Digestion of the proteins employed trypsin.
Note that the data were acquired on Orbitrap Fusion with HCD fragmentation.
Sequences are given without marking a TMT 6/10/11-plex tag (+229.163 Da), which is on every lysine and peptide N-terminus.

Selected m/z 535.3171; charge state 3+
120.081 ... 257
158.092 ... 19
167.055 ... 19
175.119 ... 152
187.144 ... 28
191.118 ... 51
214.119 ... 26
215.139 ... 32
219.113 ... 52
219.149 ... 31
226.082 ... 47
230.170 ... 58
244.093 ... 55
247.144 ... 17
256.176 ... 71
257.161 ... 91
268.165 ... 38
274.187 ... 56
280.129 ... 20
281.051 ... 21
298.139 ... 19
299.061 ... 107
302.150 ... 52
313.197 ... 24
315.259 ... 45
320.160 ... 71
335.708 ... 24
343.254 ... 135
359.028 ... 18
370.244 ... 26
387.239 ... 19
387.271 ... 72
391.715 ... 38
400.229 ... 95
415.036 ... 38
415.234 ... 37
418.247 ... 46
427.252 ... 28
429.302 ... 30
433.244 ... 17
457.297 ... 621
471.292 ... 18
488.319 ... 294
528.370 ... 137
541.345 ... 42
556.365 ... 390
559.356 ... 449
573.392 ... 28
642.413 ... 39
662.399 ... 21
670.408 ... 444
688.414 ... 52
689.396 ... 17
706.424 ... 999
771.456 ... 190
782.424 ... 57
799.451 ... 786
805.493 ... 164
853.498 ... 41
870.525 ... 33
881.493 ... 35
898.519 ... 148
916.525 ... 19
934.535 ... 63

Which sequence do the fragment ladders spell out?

Taking the precursor at m/z 535.3171 with its charge of 3+, we get a neutral mass of 1602.929 Da.

y ions: C-terminus first, starting mass water plus a proton (19.018):
y1 175.119: +156.101 = R
y2 274.187: +99.068 = V
y3 387.271: +113.084 = L/I
y4 488.319: +101.048 = T
y5 559.356: +71.037 = A
y6 706.424: +147.068 = F
y7 805.493: +99.069 = V
y8 934.535: +129.042 = E
MH+ - last y ion: 669.40 = residues left unassigned

b series from the N-terminal end, starting value H+ (1.007):
b1 343.254: +342.247 = L/I with the terminal +229.16
b2 457.297: +114.043 = N
b3 556.365: +99.068 = V
b4 670.408: +114.043 = N
b5 799.451: +129.043 = E
b6 898.519: +99.068 = V

So the match is INVNEVFATIVR, and its mass works out to 1602.930 Da. Caveat: nothing in these steps tells L from I.

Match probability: 0.99
Peak labels: immonium F at 120.081, y1-NH3 at 158.092, y1 at 175.119, int TI-CO at 187.144, int FA-CO at 191.118, int NV at 214.119, int TI at 215.139, int FA at 219.113, int VF-CO at 219.149, int NE-H2O at 226.082, intact tag at 230.170, int NE at 244.093, int VF at 247.144, y2-H2O at 256.176, y2-NH3 at 257.161, y2 at 274.187, int FAT-H2O at 302.150, a1 at 315.259, int FAT at 320.160, b1 at 343.254, y3-NH3 at 370.244, y3 at 387.271, a2 at 429.302, int FATI at 433.244, b2 at 457.297, y4-NH3 at 471.292, y4 at 488.319, a3 at 528.370, y5-H2O at 541.345, b3 at 556.365, y5 at 559.356, a4 at 642.413, b4 at 670.408, y6-H2O at 688.414, y6-NH3 at 689.396, y6 at 706.424, a5 at 771.456, b5-NH3 at 782.424, b5 at 799.451, y7 at 805.493, a6 at 870.525, b6-NH3 at 881.493, b6 at 898.519, y8-H2O at 916.525, y8 at 934.535